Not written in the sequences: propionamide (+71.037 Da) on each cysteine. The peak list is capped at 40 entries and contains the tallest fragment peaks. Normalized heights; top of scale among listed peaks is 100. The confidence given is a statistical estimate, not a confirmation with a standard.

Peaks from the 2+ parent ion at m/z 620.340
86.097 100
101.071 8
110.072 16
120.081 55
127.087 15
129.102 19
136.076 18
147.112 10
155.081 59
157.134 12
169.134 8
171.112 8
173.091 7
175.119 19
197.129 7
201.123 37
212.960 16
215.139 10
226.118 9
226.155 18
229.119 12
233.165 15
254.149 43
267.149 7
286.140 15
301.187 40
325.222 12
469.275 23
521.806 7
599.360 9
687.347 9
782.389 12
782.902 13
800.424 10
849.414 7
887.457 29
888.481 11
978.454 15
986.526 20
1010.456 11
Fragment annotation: 147.11 y(1) +K, 301.19 y(3) +PG, 469.28 y(5) +PA, 687.35 y(6) +W(diox), 800.42 y(7) +L, 887.46 y(8) +S, 986.53 y(9) +V, 155.08 b(2) +GP, 254.15 b(3) +V, 129.10 y(1)-H2O, 127.09 a(2), 226.16 a(3), 169.13 PV-CO internal, 197.13 PV internal, 201.12 SL internal, 226.12 APG internal, 86.10 immonium L/I
Call: GPVVSLW(diox)PAPGK
Est. probability: 0.90
Chemical formula: C58H90N14O16
Bonds covered: 8 of 11
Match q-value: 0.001
Precursor neutral mass: 1238.665 Da

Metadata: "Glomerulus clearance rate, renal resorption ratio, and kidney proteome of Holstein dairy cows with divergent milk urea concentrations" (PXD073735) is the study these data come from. The material is from Bos taurus. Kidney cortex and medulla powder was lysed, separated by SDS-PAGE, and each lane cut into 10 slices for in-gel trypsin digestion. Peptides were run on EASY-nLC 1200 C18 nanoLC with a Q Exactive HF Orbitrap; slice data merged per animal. Recorded for this sample: strain: German Holstein; material: kidney cortex and medulla; medium: total mixed ration, 15% crude protein. Protein digestion was performed with trypsin. Instrument for these spectra: Q Exactive HF.